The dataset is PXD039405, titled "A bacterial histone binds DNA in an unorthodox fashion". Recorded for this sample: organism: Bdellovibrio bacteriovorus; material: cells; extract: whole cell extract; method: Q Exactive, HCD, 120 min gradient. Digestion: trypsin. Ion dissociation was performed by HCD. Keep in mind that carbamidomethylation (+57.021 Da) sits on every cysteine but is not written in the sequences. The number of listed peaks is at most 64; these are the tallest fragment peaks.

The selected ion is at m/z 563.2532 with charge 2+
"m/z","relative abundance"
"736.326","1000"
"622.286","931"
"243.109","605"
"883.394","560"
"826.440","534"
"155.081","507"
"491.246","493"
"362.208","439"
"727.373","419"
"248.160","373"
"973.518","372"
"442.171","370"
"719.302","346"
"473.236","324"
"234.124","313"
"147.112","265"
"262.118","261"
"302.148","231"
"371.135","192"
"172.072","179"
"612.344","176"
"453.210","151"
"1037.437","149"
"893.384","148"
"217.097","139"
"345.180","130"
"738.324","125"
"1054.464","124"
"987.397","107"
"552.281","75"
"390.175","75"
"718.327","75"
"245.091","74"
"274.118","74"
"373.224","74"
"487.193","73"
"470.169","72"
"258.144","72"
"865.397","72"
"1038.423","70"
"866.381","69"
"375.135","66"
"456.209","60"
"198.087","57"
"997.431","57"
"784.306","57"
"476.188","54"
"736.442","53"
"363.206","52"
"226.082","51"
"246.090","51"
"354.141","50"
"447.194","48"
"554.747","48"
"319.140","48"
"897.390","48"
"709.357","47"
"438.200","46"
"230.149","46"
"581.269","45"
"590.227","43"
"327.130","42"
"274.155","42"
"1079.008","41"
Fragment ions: 147.112 is y_1, 248.160 is y_2, 362.208 is y_3, 491.246 is y_4, 622.286 is y_5, 736.326 is y_6, 883.394 is y_7, 997.431 is y_8, 1054.464 is y_9, 243.109 is b_3, 390.175 is b_4, 230.149 is y_2-H2O, 345.180 is y_3-NH3, 473.236 is y_4-H2O, 718.327 is y_6-H2O, 719.302 is y_6-NH3, 865.397 is y_7-H2O, 866.381 is y_7-NH3, 1037.437 is y_9-NH3, 226.082 is b_3-NH3, 487.193 is b_5-NH3, 554.747 is prec-NH3++, 172.072 is int. GN, 234.124 is int. NF-CO, 246.090 is int. NM, 262.118 is int. NF, 319.140 is int. GNF, 375.135 is int. NME
Match: AGNFNMENTK
Certainty: 99%
Chemical formula: C46H72N14O17S; Theoretical neutral mass: 1124.4921 Da; Mass error: -0.2 ppm; Explained intensity: 60%; Bond coverage: 9 of 9; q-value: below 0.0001; Species: Bdellovibrio bacteriovorus